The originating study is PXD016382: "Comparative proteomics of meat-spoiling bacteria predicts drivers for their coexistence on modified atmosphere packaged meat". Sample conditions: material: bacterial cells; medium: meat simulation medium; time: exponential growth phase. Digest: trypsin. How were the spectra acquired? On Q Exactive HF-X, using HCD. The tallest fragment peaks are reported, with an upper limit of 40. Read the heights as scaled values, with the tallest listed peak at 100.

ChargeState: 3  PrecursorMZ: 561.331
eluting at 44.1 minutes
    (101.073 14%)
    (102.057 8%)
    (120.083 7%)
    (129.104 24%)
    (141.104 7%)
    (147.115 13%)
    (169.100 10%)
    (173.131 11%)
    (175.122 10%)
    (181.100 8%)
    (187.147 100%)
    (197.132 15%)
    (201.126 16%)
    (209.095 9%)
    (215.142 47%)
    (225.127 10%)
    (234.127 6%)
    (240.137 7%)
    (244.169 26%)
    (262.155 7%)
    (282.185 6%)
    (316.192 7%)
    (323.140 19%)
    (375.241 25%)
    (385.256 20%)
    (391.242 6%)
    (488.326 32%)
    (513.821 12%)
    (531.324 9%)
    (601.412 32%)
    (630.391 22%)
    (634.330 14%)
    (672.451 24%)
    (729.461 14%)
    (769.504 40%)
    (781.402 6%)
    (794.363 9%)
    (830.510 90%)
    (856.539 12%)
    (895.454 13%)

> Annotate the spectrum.
y1 = 175.122, y2 = 262.155, y3 = 375.241, y4 = 488.326, y5 = 601.412, y6 = 672.451, y7 = 769.504, y7 2+ = 385.256, y8 = 856.539, b2-H2O = 225.127, a1 = 102.057, a2 = 215.142, int. PAL = 282.185, imm. Q = 101.073

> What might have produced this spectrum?
ELEKPTQSPALILSR, probability 99%

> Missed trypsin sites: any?
No site was missed.

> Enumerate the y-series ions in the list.
y1, y2, y3, y4, y5, y6, y7 and y8.